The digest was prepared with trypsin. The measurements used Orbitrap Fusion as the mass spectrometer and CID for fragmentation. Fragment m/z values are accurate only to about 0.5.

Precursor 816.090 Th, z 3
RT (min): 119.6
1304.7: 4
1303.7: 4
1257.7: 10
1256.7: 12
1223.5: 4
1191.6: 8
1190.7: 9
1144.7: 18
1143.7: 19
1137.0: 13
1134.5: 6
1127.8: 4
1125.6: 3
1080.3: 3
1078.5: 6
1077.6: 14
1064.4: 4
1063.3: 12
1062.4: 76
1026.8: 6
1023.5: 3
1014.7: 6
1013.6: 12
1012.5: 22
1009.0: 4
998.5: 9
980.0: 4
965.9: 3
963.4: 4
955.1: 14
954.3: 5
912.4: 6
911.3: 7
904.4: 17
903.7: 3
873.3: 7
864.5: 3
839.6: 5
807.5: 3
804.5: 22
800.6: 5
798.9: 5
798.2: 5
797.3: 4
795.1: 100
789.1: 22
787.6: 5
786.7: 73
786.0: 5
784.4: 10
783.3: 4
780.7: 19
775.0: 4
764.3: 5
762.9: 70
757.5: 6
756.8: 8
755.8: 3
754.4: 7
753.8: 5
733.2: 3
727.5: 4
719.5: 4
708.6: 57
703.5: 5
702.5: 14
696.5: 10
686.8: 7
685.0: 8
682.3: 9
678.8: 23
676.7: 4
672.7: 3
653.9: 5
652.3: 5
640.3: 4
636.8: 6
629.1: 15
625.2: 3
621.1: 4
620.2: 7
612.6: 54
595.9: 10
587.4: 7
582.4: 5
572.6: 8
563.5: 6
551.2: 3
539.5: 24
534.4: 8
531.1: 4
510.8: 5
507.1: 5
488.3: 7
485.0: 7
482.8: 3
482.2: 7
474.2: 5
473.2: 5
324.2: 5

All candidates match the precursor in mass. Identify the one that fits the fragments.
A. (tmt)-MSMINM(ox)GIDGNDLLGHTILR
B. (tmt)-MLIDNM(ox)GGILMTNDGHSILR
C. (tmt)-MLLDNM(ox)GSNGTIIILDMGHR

Which one? B, (tmt)-MLIDNM(ox)GGILMTNDGHSILR.

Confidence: confident
Ion assignments: 488.3: y4, 682.3: y6, 1012.5: y9, 1143.7: y10, 572.6: y10++, 1256.7: y11, 629.1: y11++, 696.5: y19+++, 587.4: b3, 702.5: b4, 1077.6: b8, 539.5: b8++, 1190.7: b9, 595.9: b9++, 1303.7: b10, 980.0: b16++, 1023.5: b17++, 1137.0: b19++, 703.5: b4 13C, 1013.6: y9 13C, 1078.5: b8 13C, 1191.6: b9 13C, 1257.7: y11 13C